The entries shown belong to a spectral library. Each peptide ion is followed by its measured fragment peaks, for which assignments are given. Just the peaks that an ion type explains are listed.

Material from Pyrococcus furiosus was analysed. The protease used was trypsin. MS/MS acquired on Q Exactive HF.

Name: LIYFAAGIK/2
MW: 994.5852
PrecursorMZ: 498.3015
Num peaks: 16
120.081 207 Imm-F
129.102 203 y1-18
130.086 37 y1-17
136.076 476 Imm-Y
147.113 178 y1
199.180 999 a2
227.175 198 b2
260.196 49 y2
283.145 89 internal-YF-28
311.138 73 internal-YF
317.219 162 y3
382.176 79 internal-YFA
388.254 202 y4
459.291 214 y5
606.361 232 y6
769.426 462 y7
ID confidence: almost certain, 99%